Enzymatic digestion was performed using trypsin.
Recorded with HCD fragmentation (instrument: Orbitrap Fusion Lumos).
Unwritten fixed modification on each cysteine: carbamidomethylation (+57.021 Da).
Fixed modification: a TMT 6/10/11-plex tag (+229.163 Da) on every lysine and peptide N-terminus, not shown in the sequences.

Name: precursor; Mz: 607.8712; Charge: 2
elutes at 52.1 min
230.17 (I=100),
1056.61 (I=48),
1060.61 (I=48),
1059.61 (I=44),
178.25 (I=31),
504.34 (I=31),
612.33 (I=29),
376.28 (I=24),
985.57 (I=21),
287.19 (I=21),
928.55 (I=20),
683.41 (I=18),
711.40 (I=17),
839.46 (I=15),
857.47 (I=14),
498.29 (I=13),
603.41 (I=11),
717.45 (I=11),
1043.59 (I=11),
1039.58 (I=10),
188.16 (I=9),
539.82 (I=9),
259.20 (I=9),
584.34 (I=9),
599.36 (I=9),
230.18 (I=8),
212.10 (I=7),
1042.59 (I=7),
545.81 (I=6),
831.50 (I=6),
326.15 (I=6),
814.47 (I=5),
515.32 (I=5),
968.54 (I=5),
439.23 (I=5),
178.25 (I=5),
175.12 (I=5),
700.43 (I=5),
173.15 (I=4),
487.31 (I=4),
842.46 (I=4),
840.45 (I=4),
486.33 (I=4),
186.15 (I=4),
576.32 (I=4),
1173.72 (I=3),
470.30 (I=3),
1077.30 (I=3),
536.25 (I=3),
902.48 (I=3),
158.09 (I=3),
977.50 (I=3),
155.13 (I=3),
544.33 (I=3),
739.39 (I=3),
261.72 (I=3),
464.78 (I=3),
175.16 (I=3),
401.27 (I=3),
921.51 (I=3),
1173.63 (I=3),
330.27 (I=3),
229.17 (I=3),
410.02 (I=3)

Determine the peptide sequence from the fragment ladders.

Precursor at m/z 607.8712 and 2+, hence neutral mass 1213.728 Da.

The y ladder begins at 19.018 (water plus a proton) and is read from the C-terminus:
y1 376.28: +357.26 = K(+229.16)
y2 504.34: +128.06 = Q
y3 603.41: +99.07 = V
y4 717.45: +114.04 = N
y5 831.50: +114.05 = N
y6 928.55: +97.05 = P
Remainder from the last y ion to MH+: 286.19 = G with the terminal +229.16

Take a proton (1.007) as the start and read the b series from the N-terminus:
b1 287.19: +286.18 = G with the terminal +229.16
b3 498.29: +211.10 = a gap consistent with N + P
b4 612.33: +114.04 = N
b5 711.40: +99.07 = V
b6 839.46: +128.06 = Q
Remainder from the last b ion to MH+ minus water: 357.26 = K(+229.16)

The peptide in the match is GPNNVQK, at 1213.718 Da by calculation.

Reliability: 99%
Annotated peaks: [(230.17, "intact tag"), (504.34, "y2"), (612.33, "b4"), (376.28, "y1"), (287.19, "b1"), (928.55, "y6"), (683.41, "a5"), (711.40, "b5"), (839.46, "b6"), (498.29, "b3"), (603.41, "y3"), (717.45, "y4"), (259.20, "a1"), (584.34, "a4"), (599.36, "p-NH3++"), (831.50, "y5"), (326.15, "int. PNN"), (814.47, "y5-NH3"), (700.43, "y4-NH3"), (487.31, "y2-NH3"), (486.33, "y2-H2O"), (470.30, "a3"), (464.78, "y6++")]